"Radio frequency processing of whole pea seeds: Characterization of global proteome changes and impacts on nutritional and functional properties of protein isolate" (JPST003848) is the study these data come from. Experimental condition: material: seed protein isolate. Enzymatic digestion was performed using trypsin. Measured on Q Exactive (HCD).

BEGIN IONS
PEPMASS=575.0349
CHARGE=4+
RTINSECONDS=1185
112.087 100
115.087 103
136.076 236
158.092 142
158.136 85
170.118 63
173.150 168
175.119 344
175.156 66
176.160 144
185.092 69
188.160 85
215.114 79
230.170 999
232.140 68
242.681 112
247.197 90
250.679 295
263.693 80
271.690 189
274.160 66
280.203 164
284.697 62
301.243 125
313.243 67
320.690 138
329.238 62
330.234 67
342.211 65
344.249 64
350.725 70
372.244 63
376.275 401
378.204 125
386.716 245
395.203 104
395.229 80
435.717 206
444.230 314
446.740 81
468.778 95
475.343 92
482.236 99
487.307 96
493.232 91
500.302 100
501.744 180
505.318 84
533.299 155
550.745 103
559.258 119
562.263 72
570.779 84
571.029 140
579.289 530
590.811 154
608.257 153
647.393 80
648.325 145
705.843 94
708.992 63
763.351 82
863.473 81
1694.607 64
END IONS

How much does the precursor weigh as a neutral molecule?
Using (m/z − 1.00728) × 4, the mass is 2296.110 Da.

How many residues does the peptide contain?
It contains 15 residues.

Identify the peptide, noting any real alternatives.
(tmt)-RRDDDDDDEK(tmt)PSYGR
Confidence: 99%
Close rivals: none close

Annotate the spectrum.
112.087 [imm R-17] | 136.076 [imm Y] | 158.092 [y1-17] | 175.119 [y1] | 185.092 [int. PS] | 215.114 [y2-17] | 230.170 [tag ion] | 232.140 [y2] | 271.690 [b2^2] | 320.690 [b3-17^2] | 378.204 [b4-17^2] | 386.716 [b4^2] | 395.203 [y3] | 435.717 [b5-17^2] | 444.230 [b5^2] | 468.778 [y6^2] | 482.236 [y4] | 487.307 [int. EK(tmt)] | 493.232 [b6-17^2] | 501.744 [b6^2] | 533.299 [y7^2] | 550.745 [b7-17^2] | 559.258 [b7^2] | 562.263 [y5-17] | 570.779 [precursor-17^4] | 571.029 [precursor-17^4 M+1] | 579.289 [y5] | 590.811 [y8^2] | 608.257 [b8-17^2] | 648.325 [y9^2] | 705.843 [y10^2] | 763.351 [y11^2]

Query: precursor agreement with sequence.
The m/z should be 575.0344 in theory, so the error is +0.8 ppm.

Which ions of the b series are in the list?
b2, b4, b5, b6 and b7.

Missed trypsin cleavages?
Count: 2. Location: after R1 and R2.